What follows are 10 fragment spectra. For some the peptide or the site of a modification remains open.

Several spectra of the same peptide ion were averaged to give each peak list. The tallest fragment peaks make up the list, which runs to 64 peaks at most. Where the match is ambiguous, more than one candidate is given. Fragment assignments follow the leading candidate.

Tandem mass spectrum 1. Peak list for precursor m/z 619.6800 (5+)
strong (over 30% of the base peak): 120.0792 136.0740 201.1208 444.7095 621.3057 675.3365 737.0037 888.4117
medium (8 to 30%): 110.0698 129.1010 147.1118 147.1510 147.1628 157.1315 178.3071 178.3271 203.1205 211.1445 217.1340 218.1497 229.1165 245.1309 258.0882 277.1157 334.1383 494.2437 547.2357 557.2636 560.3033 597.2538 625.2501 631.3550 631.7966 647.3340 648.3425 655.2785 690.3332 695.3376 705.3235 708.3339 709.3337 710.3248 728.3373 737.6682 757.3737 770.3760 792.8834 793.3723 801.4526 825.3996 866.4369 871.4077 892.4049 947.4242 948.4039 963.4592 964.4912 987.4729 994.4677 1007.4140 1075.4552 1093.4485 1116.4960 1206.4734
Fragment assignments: 147.11 y1 | 557.26 y5 | 888.41 y8 | 444.71 y8^2 | 987.47 y9 | 494.24 y9^2 | 631.80 y12^2 | 705.32 y13^2 | 728.34 b7 | 1093.45 b10 | 547.24 b10^2 | 129.10 y1-18 | 710.32 b7-18 | 1075.46 b10-18 | 1206.47 b11-18 | 655.28 PAYHGE internal | 110.07 immonium H | 120.08 immonium F | 136.07 immonium Y
Best match: AFEHTAAYDSMIANYFGSMVPAYHGESK (prob. 90%)
Matched intensity: 39%
Protein match: Bifunctional purine biosynthesis protein PurH (purH, P15639)
Protein positions: 179-206
Protein's organism: Escherichia coli

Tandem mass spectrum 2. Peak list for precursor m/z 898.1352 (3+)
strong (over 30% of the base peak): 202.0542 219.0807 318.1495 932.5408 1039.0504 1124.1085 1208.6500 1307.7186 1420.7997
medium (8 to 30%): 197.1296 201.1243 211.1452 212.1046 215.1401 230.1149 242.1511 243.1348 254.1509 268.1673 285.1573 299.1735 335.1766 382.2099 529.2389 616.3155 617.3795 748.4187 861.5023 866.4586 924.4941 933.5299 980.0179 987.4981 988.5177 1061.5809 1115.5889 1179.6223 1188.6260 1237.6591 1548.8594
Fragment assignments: 617.38 y5 | 748.42 y6 | 861.50 y7 | 932.54 y8 | 1061.58 y9 | 1208.65 y10 | 1307.72 y11 | 1420.80 y12 | 1548.86 y13 | 924.49 y16^2 | 988.52 y17^2 | 1039.05 y18^2 | 1124.11 y20^2 | 1237.66 y22^2 | 219.08 b2 | 318.15 b3 | 616.32 b6 | 980.02 y17-17^2 | 1115.59 y20-17^2 | 1179.62 y21-17^2 | 254.15 b3-64 | 382.21 b4-64 | 197.13 IT-18 internal | 212.10 TQ-18 internal | 215.14 IT internal | 230.11 TQ internal | 242.15 QI internal | 285.16 VQG internal | 299.17 QGI internal | 933.53 y8 13C
Best match: AM[Oxidation]VQGITQNNAQIVFEALMSNLRK (prob. 99%)
Matched intensity: 84%
Protein match: Periplasmic chaperone PpiD (ppiD, P0ADY1)
Protein positions: 587-610
Protein's organism: Escherichia coli

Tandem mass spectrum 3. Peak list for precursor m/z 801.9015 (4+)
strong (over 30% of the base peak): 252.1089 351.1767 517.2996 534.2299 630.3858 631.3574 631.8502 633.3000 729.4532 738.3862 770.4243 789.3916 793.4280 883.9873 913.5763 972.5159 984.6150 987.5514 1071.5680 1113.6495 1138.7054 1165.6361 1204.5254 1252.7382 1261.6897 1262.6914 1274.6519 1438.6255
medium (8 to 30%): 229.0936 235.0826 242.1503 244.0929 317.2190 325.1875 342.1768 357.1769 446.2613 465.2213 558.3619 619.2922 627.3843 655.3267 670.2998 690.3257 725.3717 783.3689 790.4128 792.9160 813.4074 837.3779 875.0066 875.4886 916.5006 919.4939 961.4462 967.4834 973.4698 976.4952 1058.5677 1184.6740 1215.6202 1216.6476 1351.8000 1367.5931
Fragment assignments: 317.22 y3 | 446.26 y4 | 517.30 y5 | 630.39 y6 | 729.45 y7 | 913.58 y9 | 984.62 y10 | 1113.65 y11 | 1184.67 y12 | 883.99 y18^2 | 919.49 y19^2 | 619.29 b6 | 690.33 b7 | 789.39 b8 | 961.45 b10 | 1204.53 b13 | 1367.59 b14 | 1438.63 b15 | 875.49 y18-17^2 | 244.09 EGG internal | 325.19 PNL internal
Best match: AKGM[Oxidation]NTAVGDEGGYAPNLGSNAEALAVIAEAVK (prob. 99%)
Matched intensity: 34%
Protein match: Enolase (eno, P0A6P9)
Protein positions: 199-231
Protein's organism: Escherichia coli

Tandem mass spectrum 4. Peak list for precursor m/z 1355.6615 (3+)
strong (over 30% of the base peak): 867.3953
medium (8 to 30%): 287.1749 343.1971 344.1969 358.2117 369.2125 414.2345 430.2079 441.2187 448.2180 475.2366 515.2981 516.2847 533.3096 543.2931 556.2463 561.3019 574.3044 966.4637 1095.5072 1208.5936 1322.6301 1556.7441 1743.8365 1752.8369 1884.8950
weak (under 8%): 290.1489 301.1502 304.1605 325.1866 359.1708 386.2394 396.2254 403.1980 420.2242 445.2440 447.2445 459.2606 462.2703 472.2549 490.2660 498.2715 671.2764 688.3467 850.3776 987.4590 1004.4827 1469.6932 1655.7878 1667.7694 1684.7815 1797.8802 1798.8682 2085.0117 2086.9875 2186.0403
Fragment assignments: 304.16 y2 | 441.22 y3 | 556.25 y4 | 671.28 y5 | 867.40 y7 | 966.46 y8 | 1095.51 y9 | 1208.59 y10 | 1322.63 y11 | 1469.69 y12 | 1556.74 y13 | 1684.78 y14 | 1797.88 y15 | 1884.90 y16 | 2085.01 y18 | 2186.04 y19 | 1752.84 y30^2 | 290.15 b3 | 448.22 b5 | 561.30 b6 | 850.38 y7-17 | 1667.77 y14-17 | 1743.84 y30-18^2 | 430.21 b5-18 | 543.29 b6-18 | 420.22 a5 | 533.31 a6 | 343.20 ATGL internal | 344.20 PVF internal | 369.21 TGLP internal | 475.24 PVFM internal | 574.30 PVFMV internal | 688.35 PVFMVN internal | 1798.87 y15 13C
Best match: AFATGLPVFMVNTN[Deamidated]TWQTSLSLQSFNLEVPVDDHER (prob. 50%) / AFATGLPVFMVN[Deamidated]TNTWQTSLSLQSFNLEVPVDDHER (prob. 50%)
The doubt is over which residue is modified.
Protein match: Phosphate acetyltransferase (pta, P0A9M8)
Protein positions: 322-357
Protein's organism: Escherichia coli

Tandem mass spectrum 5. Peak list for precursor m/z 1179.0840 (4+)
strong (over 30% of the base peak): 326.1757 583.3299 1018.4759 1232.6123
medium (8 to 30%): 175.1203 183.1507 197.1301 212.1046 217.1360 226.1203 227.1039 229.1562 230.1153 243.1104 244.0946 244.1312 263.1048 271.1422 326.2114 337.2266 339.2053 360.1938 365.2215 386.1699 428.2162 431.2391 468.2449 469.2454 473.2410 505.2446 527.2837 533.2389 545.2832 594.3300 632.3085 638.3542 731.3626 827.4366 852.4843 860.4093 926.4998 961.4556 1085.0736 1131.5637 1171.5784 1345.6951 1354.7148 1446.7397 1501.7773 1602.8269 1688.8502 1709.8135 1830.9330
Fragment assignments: 175.12 y1 | 431.24 y3 | 545.28 y4 | 731.36 y5 | 961.46 y7 | 1018.48 y8 | 1131.56 y9 | 1232.61 y10 | 1345.70 y11 | 1446.74 y12 | 1688.85 y14 | 271.14 b3 | 386.17 b4 | 533.24 b5 | 632.31 b6 | 505.24 a5 | 212.10 QT-18 internal | 230.12 QT internal | 243.11 NQ internal | 244.09 QD internal | 263.10 DF internal | 326.18 PID internal | 473.24 PIDF internal
Best match: AAQDFVDIDLDDVMLHSEVNLPIDFLVNQTLTLGTEWNQQR (prob. 90%)
Matched intensity: 51%

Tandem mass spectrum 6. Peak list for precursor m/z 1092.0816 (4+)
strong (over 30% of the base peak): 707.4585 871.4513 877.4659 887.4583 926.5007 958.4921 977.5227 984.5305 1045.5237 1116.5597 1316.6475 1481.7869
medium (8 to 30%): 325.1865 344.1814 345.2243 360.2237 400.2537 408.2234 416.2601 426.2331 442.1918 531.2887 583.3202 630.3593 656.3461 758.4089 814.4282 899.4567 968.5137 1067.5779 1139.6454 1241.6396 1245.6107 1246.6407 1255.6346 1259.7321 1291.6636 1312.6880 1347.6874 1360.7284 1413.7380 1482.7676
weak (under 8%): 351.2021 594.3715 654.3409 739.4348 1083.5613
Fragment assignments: 360.22 y3 | 814.43 y7 | 871.45 y8 | 984.53 y9 | 1413.74 y13 | 594.37 b6 | 707.46 b7 | 1067.58 b11 | 877.47 b17^2 | 977.52 b19^2 | 1083.56 b21^2 | 1360.73 b26^2 | 345.22 b7-18^2 | 968.51 b19-18^2
Best match: AGRPVLISTGDKDMAQLVTPN[Deamidated]ITLINTMTNTILGPEEVVNK (prob. 50%) / AGRPVLISTGDKDMAQLVTPNITLIN[Deamidated]TMTNTILGPEEVVNK (prob. 40%)
The doubt is over which residue is modified.
Protein match: DNA polymerase I (polA, P00582)
Protein positions: 128-168
Protein's organism: Escherichia coli

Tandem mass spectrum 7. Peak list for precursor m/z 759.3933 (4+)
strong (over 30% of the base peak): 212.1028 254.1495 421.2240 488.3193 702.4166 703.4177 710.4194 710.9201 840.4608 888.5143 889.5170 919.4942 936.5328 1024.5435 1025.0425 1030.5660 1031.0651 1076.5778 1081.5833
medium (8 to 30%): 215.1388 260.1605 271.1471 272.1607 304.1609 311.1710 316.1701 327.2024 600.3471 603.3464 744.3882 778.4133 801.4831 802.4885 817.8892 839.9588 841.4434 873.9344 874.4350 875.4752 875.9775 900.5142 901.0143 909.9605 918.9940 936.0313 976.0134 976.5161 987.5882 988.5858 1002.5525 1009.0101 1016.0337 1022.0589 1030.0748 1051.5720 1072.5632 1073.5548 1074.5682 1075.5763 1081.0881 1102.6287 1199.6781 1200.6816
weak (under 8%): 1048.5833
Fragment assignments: 304.16 y2 | 744.39 y6 | 841.44 y7 | 421.22 y7^2 | 1051.57 y9 | 710.42 y12^2 | 839.96 y15^2 | 875.48 y16^2 | 918.99 y17^2 | 976.01 y18^2 | 1024.54 y19^2 | 778.41 y22^3 | 316.17 b3 | 1016.03 y19-17^2 | 1073.55 y20-17^2 | 710.92 y12^2 13C | 840.46 y15^2 13C | 875.98 y16^2 13C | 919.49 y17^2 13C | 976.52 y18^2 13C | 1025.04 y19^2 13C
Best match: AIMASDLGLN[Deamidated]PNSAGSDIRVPLPPLTEER (prob. 60%) / AIMASDLGLNPN[Deamidated]SAGSDIRVPLPPLTEER (prob. 30%)
The doubt is over which residue is modified.
Protein match: Ribosome-recycling factor (frr, P0A805)
Protein positions: 81-109
Protein's organism: Escherichia coli

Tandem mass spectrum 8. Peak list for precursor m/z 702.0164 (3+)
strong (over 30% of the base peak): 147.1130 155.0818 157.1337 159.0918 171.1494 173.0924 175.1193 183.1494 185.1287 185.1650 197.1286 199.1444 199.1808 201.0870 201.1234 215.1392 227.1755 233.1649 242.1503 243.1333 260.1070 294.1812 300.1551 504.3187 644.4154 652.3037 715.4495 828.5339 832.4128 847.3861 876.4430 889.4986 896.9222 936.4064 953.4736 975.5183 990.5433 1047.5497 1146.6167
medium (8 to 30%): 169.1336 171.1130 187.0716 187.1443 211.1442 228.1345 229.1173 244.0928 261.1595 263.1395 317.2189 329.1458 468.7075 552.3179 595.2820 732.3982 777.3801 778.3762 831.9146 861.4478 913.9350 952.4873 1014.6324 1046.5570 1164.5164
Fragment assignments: 147.11 y1 | 317.22 y3 | 953.47 y8 | 831.91 y15^2 | 952.49 y18^2 | 201.09 b2 | 329.15 b4 | 173.09 a2 | 832.41 y15^2 13C
Best match: AEAGIVISASHN[Deamidated]PFYDNGIK (prob. 70%) / AEAGIVISASHNPFYDN[Deamidated]GIK (prob. 20%)
The doubt is over which residue is modified.
Protein match: Phosphoglucosamine mutase (glmM, P31120)
Protein positions: 93-112
Protein's organism: Escherichia coli

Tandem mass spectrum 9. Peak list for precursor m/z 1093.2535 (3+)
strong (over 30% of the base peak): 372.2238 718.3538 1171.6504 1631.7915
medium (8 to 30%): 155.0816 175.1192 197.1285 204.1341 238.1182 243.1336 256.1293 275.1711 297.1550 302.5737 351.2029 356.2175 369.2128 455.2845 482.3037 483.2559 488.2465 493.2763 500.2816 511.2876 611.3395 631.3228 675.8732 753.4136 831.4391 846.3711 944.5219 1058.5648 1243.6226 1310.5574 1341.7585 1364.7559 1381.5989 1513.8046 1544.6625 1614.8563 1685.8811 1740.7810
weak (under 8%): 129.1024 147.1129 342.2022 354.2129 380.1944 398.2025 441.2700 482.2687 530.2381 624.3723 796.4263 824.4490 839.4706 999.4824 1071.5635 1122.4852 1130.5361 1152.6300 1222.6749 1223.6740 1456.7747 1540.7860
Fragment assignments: 147.11 y1 | 204.13 y2 | 275.17 y3 | 372.22 y4 | 500.28 y5 | 631.32 y6 | 718.35 y7 | 831.44 y8 | 944.52 y9 | 1058.56 y10 | 1171.65 y11 | 1341.76 y13 | 1456.77 y14 | 1513.80 y15 | 1614.86 y16 | 1685.88 y17 | 297.16 b4 | 398.20 b5 | 511.29 b6 | 624.37 b7 | 753.41 b8 | 824.45 b9 | 129.10 y1-18 | 354.21 y4-18 | 483.26 y5-17 | 380.19 b5-18 | 493.28 b6-18 | 155.08 PG internal | 238.12 PGT-18 internal | 243.13 LE internal | 256.13 PGT internal | 356.22 ILE internal | 369.21 PGTI internal | 482.30 PGTIL internal | 611.34 PGTILE internal
Best match: AAPGTILEAN[Deamidated]KQGIQVATGDGILNLLSMQPAGK (prob. 95%)
Matched intensity: 67%

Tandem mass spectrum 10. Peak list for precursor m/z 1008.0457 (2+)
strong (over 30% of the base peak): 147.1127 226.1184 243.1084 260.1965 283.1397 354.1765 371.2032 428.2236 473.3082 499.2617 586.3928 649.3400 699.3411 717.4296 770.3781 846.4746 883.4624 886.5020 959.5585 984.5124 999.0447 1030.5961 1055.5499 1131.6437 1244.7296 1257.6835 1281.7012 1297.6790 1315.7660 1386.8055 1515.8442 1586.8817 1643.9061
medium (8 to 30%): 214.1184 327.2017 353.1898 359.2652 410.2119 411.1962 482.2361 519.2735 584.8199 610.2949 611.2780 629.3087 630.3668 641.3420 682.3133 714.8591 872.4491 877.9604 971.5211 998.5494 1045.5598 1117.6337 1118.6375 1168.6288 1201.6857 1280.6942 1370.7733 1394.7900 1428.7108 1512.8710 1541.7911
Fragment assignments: 147.11 y1 | 260.20 y2 | 359.27 y3 | 473.31 y4 | 586.39 y5 | 717.43 y6 | 846.47 y7 | 959.56 y8 | 1030.60 y9 | 1131.64 y10 | 1244.73 y11 | 1315.77 y12 | 1386.81 y13 | 1515.84 y14 | 1586.88 y15 | 1643.91 y16 | 886.50 y17^2 | 354.18 b4-18 | 411.20 b5-18 | 482.24 b6-18 | 611.28 b7-18 | 682.31 b8-18 | 999.04 parent-18^2 | 214.12 NV internal | 327.20 INV internal
Best match: AGN[Deamidated]KGAEAALTALEMINVLK (prob. 98%)
Matched intensity: 47%
Protein match: 6,7-dimethyl-8-ribityllumazine synthase (ribE, P61714)
Protein positions: 133-152
Protein's organism: Escherichia coli

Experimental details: The analysed material came from Escherichia coli. Fragmentation type: HCD.